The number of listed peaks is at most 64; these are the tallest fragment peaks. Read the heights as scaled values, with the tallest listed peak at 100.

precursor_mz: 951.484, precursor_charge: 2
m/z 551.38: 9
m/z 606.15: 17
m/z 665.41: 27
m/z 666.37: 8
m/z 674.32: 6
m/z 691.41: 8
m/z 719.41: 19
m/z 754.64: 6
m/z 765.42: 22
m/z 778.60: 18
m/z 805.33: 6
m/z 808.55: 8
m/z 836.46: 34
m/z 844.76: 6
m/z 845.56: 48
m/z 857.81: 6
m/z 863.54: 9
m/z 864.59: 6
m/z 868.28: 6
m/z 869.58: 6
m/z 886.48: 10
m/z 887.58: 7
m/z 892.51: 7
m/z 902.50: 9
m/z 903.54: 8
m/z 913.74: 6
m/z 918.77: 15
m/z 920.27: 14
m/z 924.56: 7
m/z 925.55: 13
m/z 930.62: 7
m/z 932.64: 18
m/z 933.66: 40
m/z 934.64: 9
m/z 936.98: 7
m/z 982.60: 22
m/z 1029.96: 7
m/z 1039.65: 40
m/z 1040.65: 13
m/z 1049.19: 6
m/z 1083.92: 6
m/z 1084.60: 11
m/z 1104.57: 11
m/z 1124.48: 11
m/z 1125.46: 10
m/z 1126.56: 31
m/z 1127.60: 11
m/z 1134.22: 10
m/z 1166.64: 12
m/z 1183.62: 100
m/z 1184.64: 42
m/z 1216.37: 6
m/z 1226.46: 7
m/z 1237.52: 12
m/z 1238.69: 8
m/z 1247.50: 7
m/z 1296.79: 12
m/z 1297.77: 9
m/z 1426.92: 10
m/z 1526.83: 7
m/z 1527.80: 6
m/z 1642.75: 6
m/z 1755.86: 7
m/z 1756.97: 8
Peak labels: 551.38 -> y5 | 665.41 -> y6 | 778.60 -> y7 | 925.55 -> y8 | 982.60 -> y9 | 1039.65 -> y10 | 1126.56 -> y11 | 1183.62 -> y12 | 1296.79 -> y13 | 1526.83 -> y15 | 606.15 -> b5 | 719.41 -> b6 | 863.54 -> b8 | 920.27 -> b9 | 1124.48 -> b11 | 1237.52 -> b12 | 1642.75 -> b16 | 1755.86 -> b17 | 1166.64 -> y12-17 | 836.46 -> y16-18^2+ | 902.50 -> b9-18 | 691.41 -> a6 | 892.51 -> a9 | 845.56 -> y16^2+ or b8-18 | 666.37 -> y6 13C | 864.59 -> b8 13C | 1040.65 -> y10 13C | 1127.60 -> y11 13C | 1184.64 -> y12 13C | 1238.69 -> b12 13C | 1297.77 -> y13 13C | 1527.80 -> y15 13C | 1756.97 -> b17 13C
Peptide candidates: {"VIYDDIGSGGFINSGFIK": "firm"}
Mods: none
Theoretical neutral mass: 1900.9571 Da
Intensity explained: 67%
Backbone bonds with an ion: 12 of 17
Order not fixed by the main ion series: V1-Y3, S14-F16

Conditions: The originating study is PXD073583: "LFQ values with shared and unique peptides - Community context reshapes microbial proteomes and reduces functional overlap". Conditions of this sample: medium: YCFA medium. Peptides were produced with trypsin as the protease. Fragmentation was carried out by CID. Low-resolution MS/MS; allow 0.5 m/z on fragment masses.